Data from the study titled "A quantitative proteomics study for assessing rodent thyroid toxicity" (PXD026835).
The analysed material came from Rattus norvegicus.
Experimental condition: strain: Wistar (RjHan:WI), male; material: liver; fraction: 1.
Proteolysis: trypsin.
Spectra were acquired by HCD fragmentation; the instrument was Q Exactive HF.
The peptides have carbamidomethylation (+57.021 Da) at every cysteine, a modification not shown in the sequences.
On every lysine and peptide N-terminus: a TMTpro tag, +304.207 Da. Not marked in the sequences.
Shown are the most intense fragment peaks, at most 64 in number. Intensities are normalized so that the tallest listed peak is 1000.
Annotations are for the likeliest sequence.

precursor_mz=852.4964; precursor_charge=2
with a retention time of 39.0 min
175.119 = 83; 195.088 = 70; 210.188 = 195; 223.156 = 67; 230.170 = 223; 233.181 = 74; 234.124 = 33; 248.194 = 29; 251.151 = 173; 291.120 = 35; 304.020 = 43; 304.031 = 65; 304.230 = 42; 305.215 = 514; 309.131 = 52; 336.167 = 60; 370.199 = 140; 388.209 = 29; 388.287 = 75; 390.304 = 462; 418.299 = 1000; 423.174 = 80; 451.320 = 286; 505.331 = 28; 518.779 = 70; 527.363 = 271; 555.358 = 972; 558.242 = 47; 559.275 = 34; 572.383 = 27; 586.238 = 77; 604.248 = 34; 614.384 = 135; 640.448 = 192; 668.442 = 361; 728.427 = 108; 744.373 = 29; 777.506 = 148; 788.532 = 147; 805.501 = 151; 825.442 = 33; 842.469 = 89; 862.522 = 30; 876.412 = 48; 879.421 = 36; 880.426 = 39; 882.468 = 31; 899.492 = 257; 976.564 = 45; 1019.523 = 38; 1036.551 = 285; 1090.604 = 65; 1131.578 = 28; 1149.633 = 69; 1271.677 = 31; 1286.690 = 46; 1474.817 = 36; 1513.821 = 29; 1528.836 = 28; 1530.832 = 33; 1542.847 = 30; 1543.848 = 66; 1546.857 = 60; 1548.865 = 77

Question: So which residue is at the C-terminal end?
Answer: K, that is, lysine.

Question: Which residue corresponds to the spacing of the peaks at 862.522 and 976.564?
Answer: It works out to 114.042, which fits asparagine (N) (residue mass 114.043).

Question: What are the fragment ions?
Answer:
y1 +K: 451.320
y2 +Y: 614.384
y3 +N: 728.427
y4 +N: 842.469
y5 +G: 899.492
y6 +H: 1036.551
y6++: 518.779
y7 +L: 1149.633
y8 +H: 1286.690
b1 +I: 418.299
b2 +H: 555.358
b3 +L: 668.442
b4 +H: 805.501
b5 +G: 862.522
b6 +N: 976.564
b7 +N: 1090.604
y4-NH3: 825.442
y5-NH3: 882.468
y6-NH3: 1019.523
a1: 390.304
a2: 527.363
a3: 640.448
a4: 777.506
internal HG: 195.088
internal HL-CO: 223.156
internal HL: 251.151
internal HGN: 309.131
internal HLH: 388.209
internal HGNN: 423.174
cleaved tag: 305.215

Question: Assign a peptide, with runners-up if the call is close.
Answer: IHLHGNNYK
ID confidence: 99%

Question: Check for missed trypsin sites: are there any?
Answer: Zero.

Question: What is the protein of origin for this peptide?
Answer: Alpha-tocopherol transfer protein (Ttpa, P41034), residues 222 to 230.

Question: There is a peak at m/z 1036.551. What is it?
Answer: m/z 1036.551: y6, the last 6 residues (HGNNYK), charge 1+.

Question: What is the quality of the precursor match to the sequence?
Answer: With a calculated m/z of 852.4955, the error comes to +1.1 ppm.